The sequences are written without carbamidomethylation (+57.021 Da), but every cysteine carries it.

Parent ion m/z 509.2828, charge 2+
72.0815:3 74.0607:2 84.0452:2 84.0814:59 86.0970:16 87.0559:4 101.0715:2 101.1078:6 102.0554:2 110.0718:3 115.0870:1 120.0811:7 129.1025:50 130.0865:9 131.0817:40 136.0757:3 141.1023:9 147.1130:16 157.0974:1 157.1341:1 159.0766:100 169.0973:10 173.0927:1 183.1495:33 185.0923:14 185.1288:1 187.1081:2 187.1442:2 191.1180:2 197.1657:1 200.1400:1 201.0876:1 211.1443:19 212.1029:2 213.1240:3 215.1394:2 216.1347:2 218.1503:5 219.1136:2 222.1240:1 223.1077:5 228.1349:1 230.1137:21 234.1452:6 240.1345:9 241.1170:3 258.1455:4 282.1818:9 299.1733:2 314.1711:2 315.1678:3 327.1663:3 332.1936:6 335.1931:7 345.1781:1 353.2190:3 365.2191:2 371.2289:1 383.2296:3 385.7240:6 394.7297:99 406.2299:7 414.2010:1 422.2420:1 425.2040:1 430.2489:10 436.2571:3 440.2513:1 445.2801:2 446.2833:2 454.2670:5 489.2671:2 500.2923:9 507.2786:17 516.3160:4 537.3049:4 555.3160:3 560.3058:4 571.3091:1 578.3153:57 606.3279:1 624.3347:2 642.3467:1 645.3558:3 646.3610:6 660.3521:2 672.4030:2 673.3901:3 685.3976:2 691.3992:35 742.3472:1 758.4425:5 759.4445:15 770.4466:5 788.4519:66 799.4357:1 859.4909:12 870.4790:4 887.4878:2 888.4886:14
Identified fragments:
mz,ion
147.1130,y1
234.1452,y2
335.1931,y3
406.2299,y4
507.2786,y5
578.3153,y6
691.3992,y7
788.4519,y8
394.7297,y8²⁺
859.4909,y9
430.2489,y9²⁺
159.0766,b2
230.1137,b3
327.1663,b4
440.2513,b5
129.1025,y1-H2O
130.0865,y1-NH3
216.1347,y2-H2O
489.2671,y5-H2O
560.3058,y6-H2O
673.3901,y7-H2O
770.4466,y8-H2O
385.7240,y8-H2O²⁺
212.1029,b3-H2O
422.2420,b5-H2O
131.0817,a2
299.1733,a4
141.1023,AP-CO internal
157.1341,LA-CO internal
169.0973,AP internal
173.0927,AT internal
183.1495,PL-CO internal
185.1288,LA internal
211.1443,PL internal
240.1345,AAP internal
282.1818,APL internal
345.1781,ATAT internal
353.2190,AAPL internal
383.2296,PLAT internal
454.2670,PLATA internal
555.3160,PLATAT internal
74.0607,Imm-T
84.0814,Imm-K-NH3
86.0970,Imm-L/I
101.1078,Imm-K
Candidates, best first:
#1 SAAPLATATSK (very strong, 99%)
Modified residues: none; Formula: C43H76N12O16; Precursor error: +0.8 ppm; Intensity explained: 81%; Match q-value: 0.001; Taxon: Drosophila melanogaster; Neutral mass: 1016.551 Da; Order taken from the database: S1-A2

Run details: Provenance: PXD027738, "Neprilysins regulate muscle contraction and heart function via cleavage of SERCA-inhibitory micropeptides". Sample species: Drosophila melanogaster. Sample details: material: third instar larvae; genotype: mef2-Gal4 > UAS-Nep4A::roGFP (muscle overexpression of GFP-tagged Nep4); treatment: bait: Nep4A::roGFP; extract: anti-GFP pull-down, on-bead tryptic digest. Protein digestion was performed with trypsin. For these measurements the instrument was Q Exactive.